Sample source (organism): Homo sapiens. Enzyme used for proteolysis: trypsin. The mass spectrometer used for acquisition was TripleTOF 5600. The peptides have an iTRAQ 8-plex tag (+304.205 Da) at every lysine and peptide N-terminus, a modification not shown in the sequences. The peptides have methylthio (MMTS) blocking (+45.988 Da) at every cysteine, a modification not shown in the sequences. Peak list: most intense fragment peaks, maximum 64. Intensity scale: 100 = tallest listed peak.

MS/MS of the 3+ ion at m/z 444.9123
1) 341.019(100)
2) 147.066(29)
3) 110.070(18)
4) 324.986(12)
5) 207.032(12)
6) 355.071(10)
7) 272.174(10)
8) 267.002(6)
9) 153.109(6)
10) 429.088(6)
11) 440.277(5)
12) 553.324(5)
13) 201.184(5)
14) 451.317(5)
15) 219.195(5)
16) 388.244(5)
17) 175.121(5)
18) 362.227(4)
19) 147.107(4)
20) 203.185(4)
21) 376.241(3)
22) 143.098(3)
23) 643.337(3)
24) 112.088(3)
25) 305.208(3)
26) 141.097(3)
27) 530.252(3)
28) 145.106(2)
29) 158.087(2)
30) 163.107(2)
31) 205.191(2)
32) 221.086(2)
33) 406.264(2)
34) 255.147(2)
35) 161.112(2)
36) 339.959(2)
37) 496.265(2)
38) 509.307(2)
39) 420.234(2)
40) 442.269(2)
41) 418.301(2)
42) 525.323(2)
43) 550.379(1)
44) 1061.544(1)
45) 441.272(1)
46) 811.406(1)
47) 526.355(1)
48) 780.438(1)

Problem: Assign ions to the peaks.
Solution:
H immonium 110.070
y1 175.121
y2-NH3 255.147
y2 272.174
tag ion 305.208
b1 406.264
a2 525.323
y4 530.252
b2 553.324
y5 643.337
b6 1061.544

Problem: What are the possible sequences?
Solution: TFHIEEPR (99%)

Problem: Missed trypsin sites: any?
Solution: There are none.

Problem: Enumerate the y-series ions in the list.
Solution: y1, y2, y4 and y5.